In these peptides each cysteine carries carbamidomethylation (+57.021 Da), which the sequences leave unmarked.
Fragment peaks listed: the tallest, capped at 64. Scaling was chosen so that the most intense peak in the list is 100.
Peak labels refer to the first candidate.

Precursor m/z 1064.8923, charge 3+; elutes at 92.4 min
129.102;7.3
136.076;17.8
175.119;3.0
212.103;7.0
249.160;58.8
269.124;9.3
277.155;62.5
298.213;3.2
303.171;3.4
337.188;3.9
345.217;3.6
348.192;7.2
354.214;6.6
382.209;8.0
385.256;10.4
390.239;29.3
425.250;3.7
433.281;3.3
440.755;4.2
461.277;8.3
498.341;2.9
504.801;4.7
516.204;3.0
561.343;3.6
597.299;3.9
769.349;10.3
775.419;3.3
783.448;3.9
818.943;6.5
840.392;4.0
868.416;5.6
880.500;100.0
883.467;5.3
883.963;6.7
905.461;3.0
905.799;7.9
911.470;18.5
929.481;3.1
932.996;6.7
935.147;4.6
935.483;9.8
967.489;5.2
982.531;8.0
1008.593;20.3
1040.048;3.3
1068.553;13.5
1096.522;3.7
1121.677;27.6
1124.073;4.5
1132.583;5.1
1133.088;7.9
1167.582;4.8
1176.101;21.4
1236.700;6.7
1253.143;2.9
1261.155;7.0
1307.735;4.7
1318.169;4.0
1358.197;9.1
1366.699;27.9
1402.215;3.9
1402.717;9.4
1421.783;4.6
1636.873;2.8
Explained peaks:
imm Y: 136.076
y(1): 175.119
int(PN): 212.103
a(2): 249.160
int(PNG): 269.124
b(2): 277.155
int(IIA): 298.213
int(PNGL): 382.209
y(3): 385.256
b(3): 390.239
a(4): 433.281
y(8)(2+): 440.755
b(4): 461.277
y(4): 498.341
y(9)(2+): 504.801
y(10)(2+): 561.343
int(PNGLSQ): 597.299
y(15)(2+): 775.419
y(7): 783.448
y(16)(2+): 818.943
y(8): 880.500
y(17)(2+): 883.467
y(17)(2+) 13C: 883.963
y(18)(2+): 932.996
y(28)(3+): 935.147
y(28)(3+) 13C: 935.483
y(19)(2+): 982.531
y(9): 1008.593
y(20)(2+): 1040.048
y(21)(2+): 1068.553
y(10): 1121.677
y(22)-NH3(2+): 1124.073
y(22)(2+): 1132.583
y(22)(2+) 13C: 1133.088
y(23)-NH3(2+): 1167.582
y(23)(2+): 1176.101
y(11): 1236.700
y(25)(2+): 1261.155
y(12): 1307.735
y(26)(2+): 1318.169
y(27)-NH3(2+): 1358.197
y(27)(2+): 1366.699
y(28)(2+): 1402.215
y(28)(2+) 13C: 1402.717
y(13): 1421.783
y(16): 1636.873
First choice: YIIAPNGLSQGDVVESGANADIKPGNNLPLR
Certainty: secure
Lower-ranked matches: none found
Error: -0.8 ppm; Matched intensity: 85%; Bonds covered: 24 of 30; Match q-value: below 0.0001; Source protein: Large ribosomal subunit protein uL2 (rplB, P9WHA5); Position in protein: 104-134; Taxon: Mycobacterium tuberculosis; Measured neutral mass: 3191.655 Da; Residues whose order the peaks leave open: Y1-I2, G7-L8, G17-A18, G25-N27, P29-L30

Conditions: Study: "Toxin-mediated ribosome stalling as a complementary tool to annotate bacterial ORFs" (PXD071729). The specimen is from Mycobacterium tuberculosis H37Rv. The peptides come from proteins digested with trypsin. MS/MS acquired on Orbitrap Eclipse.